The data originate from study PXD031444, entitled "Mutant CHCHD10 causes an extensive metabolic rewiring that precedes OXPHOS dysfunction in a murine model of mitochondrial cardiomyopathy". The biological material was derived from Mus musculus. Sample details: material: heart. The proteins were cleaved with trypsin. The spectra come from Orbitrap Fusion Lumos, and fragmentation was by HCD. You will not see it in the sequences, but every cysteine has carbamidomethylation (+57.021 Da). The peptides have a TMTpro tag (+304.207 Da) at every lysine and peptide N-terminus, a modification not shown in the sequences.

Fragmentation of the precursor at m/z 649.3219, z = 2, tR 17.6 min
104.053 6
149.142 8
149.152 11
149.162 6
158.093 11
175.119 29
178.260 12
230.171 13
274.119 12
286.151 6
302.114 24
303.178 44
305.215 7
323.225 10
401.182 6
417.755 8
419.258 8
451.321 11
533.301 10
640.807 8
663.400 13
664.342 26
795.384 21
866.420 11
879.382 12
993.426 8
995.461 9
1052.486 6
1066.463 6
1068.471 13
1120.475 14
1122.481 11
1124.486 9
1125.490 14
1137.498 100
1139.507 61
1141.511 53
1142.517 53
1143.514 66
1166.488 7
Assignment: NGGMMAEGAR
Assignment confidence: 0.99
Modified residues: only the fixed ones
Chemical formula: C45[13C]7H89N15[15N]2O17S2
Precursor mass error: +4.1 ppm
Bonds covered: 8 of 9
From protein: Translational activator of cytochrome c oxidase 1 (Taco1, Q8K0Z7)
Organism: Mus musculus
Precursor neutral mass: 1296.629 Da
Order taken from the database: none
Fragment assignments:
immonium M	104.05
y1-NH3	158.09
y1	175.12
y3-NH3	286.15
y3	303.18
whole tag	305.22
b1	419.26
b3	533.30
precursor-NH3++	640.81
b4	664.34
b5	795.38
b6	866.42
y9	879.38
b7	995.46
b8	1052.49